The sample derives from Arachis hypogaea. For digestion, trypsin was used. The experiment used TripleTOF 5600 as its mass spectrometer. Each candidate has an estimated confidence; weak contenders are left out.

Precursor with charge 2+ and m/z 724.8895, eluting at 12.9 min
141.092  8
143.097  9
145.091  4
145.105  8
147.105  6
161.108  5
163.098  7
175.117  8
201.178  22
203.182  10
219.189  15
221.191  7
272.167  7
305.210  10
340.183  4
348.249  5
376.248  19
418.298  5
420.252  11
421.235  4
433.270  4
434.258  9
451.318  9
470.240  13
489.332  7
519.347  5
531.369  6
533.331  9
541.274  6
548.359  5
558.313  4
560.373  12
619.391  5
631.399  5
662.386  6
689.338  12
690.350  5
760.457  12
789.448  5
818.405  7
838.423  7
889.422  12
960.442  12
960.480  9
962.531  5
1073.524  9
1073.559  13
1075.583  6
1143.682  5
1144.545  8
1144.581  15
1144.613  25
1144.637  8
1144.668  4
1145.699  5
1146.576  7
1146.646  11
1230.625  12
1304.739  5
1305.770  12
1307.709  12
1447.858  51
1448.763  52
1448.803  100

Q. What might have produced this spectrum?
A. [iTRAQ8plex]-ALAAEMAPNTR, probability 99%

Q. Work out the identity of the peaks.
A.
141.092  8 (n/a)
143.097  9 (n/a)
145.091  4 (n/a)
145.105  8 (n/a)
147.105  6 (n/a)
161.108  5 (n/a)
163.098  7 (n/a)
175.117  8 (y1)
201.178  22 (n/a)
203.182  10 (n/a)
219.189  15 (n/a)
221.191  7 (n/a)
272.167  7 (n/a)
305.210  10 (whole tag)
340.183  4 (n/a)
348.249  5 (a1)
376.248  19 (b1)
418.298  5 (n/a)
420.252  11 (n/a)
421.235  4 (n/a)
433.270  4 (n/a)
434.258  9 (n/a)
451.318  9 (n/a)
470.240  13 (y4-NH3)
489.332  7 (b2)
519.347  5 (n/a)
531.369  6 (n/a)
533.331  9 (n/a)
541.274  6 (y5-NH3)
548.359  5 (n/a)
558.313  4 (n/a)
560.373  12 (b3)
619.391  5 (n/a)
631.399  5 (b4)
662.386  6 (n/a)
689.338  12 (y6)
690.350  5 (n/a)
760.457  12 (b5)
789.448  5 (n/a)
818.405  7 (n/a)
838.423  7 (n/a)
889.422  12 (y8)
960.442  12 (y9)
960.480  9 (n/a)
962.531  5 (b7)
1073.524  9 (y10)
1073.559  13 (n/a)
1075.583  6 (n/a)
1143.682  5 (n/a)
1144.545  8 (n/a)
1144.581  15 (n/a)
1144.613  25 (n/a)
1144.637  8 (n/a)
1144.668  4 (n/a)
1145.699  5 (n/a)
1146.576  7 (n/a)
1146.646  11 (n/a)
1230.625  12 (n/a)
1304.739  5 (n/a)
1305.770  12 (n/a)
1307.709  12 (n/a)
1447.858  51 (n/a)
1448.763  52 (n/a)
1448.803  100 (n/a)

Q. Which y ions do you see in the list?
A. y1, y6, y8, y9 and y10.

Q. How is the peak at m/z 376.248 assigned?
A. Peak m/z 376.248 -> b1: the first residue (A), charge 1+.